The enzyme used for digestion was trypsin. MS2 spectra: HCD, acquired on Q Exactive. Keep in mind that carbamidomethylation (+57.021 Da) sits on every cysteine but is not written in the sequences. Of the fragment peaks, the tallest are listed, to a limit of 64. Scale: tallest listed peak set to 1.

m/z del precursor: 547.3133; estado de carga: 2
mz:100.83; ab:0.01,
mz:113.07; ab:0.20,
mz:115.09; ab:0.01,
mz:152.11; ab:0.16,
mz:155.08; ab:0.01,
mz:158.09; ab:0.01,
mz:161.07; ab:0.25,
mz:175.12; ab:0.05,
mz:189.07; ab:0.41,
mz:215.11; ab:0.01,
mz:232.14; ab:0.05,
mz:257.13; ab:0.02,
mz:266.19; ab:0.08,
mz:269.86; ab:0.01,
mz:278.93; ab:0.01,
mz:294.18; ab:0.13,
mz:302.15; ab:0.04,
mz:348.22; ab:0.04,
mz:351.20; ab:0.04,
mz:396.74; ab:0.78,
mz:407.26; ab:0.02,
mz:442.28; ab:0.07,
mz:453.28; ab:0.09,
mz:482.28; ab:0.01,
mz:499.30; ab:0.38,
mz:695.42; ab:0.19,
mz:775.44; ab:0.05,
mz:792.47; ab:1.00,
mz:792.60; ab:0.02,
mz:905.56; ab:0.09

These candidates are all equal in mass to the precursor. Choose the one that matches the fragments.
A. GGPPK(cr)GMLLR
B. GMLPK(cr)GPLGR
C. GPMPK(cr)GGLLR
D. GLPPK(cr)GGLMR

B

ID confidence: 99%
What each peak is: 155.08 (internal GP) | 158.09 (y1-NH3) | 161.07 (a2) | 175.12 (y1) | 189.07 (b2) | 215.11 (y2-NH3) | 232.14 (y2) | 266.19 (internal PK(cr)-CO) | 294.18 (internal PK(cr)) | 302.15 (b3) | 348.22 (y6 2+) | 351.20 (internal PK(cr)G) | 396.74 (y7 2+) | 407.26 (internal LPK(cr)) | 442.28 (y4) | 453.28 (y8 2+) | 482.28 (y5-NH3) | 499.30 (y5) | 695.42 (y6) | 775.44 (y7-NH3) | 792.47 (y7) | 905.56 (y8)